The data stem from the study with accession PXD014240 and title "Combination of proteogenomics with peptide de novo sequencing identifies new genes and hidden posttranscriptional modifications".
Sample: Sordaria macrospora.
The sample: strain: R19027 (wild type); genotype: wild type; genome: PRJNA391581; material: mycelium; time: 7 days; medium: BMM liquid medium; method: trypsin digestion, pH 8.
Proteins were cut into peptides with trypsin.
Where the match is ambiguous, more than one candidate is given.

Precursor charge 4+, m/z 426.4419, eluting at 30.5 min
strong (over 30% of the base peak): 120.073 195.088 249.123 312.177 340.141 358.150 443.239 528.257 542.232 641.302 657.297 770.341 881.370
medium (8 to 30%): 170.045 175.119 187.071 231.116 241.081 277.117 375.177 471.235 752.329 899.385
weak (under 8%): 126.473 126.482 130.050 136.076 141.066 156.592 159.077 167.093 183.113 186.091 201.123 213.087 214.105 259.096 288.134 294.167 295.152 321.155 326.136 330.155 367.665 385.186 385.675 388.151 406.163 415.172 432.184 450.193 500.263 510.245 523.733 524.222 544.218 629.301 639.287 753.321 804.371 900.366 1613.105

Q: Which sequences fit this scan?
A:
1) HGYIGEFEEVDDHR (secure, 99%)

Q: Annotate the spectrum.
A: 175.119 = y1; 312.177 = y2; 156.592 = y2(2+); 214.105 = y3(2+); 542.232 = y4; 641.302 = y5; 321.155 = y5(2+); 770.341 = y6; 385.675 = y6(2+); 899.385 = y7; 450.193 = y7(2+); 523.733 = y8(2+); 195.088 = b2; 358.150 = b3; 471.235 = b4; 528.257 = b5; 657.297 = b6; 804.371 = b7; 294.167 = y2-18; 295.152 = y2-17; 524.222 = y4-18; 752.329 = y6-18; 753.321 = y6-17; 881.370 = y7-18; 340.141 = b3-18; 510.245 = b5-18; 639.287 = b6-18; 167.093 = a2; 330.155 = a3; 443.239 = a4; 500.263 = a5; 629.301 = a6; 159.077 = int(GE-28); 187.071 = int(GE); 249.123 = int(EF-28); 277.117 = int(EF); 388.151 = int(EFE-18); 406.163 = int(EFE); 136.076 = imm Y

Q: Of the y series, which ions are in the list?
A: y1, y2, y3, y4, y5, y6, y7 and y8.

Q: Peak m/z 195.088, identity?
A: m/z 195.088 represents b2, namely the first 2 residues (HG), charge 1+.